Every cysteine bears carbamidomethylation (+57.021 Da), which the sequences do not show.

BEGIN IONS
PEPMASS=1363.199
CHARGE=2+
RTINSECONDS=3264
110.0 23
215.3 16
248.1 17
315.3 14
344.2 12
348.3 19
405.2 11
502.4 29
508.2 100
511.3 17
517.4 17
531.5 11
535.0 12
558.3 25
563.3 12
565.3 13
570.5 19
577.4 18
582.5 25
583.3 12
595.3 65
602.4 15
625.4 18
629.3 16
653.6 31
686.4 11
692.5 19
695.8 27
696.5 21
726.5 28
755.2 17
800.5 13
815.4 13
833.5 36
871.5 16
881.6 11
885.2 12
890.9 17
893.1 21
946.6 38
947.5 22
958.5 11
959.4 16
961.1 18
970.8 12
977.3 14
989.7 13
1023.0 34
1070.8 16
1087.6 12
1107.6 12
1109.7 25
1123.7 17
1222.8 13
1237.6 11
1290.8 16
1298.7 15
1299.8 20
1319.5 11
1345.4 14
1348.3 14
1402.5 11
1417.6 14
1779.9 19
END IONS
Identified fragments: 248.1 y2 +TK, 508.2 y4 +PY, 595.3 y5 +S, 833.5 y7 +HT, 946.6 y8 +I, 315.3 b3 +SRA, 511.3 b5 +PV, 582.5 b6 +A, 653.6 b7 +A, 1222.8 b13, 726.5 b16^2+ +TGA, 1779.9 b19 +VND, 1109.7 b23^2+, 577.4 y5-H2O, 565.3 b6-NH3, 625.4 a7, 1123.7 a12, 110.0 immonium H, 583.3 b6 isotope
Leading candidate: SRAPVAAPSQSVATGAVNDIHTSPYTK
ID confidence: 0.99
Molecular formula: C117H189N35O40
Backbone bonds with an ion: 11 of 26
Observed mass: 2724.383 Da
Residues whose order the peaks leave open: S1-A3, P4-V5, P8-A13, T14-A16, V17-D19, H21-T22, P24-Y25, T26-K27

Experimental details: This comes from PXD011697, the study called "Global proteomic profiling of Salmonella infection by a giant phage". Organism of origin: Salmonella phage SPN3US. Conditions of this sample: material: cells; medium: M9CA medium with glucose. Digestion protease: trypsin. Run on Orbitrap Fusion Lumos. Fragments were measured at unit resolution, so match them within 0.5 m/z.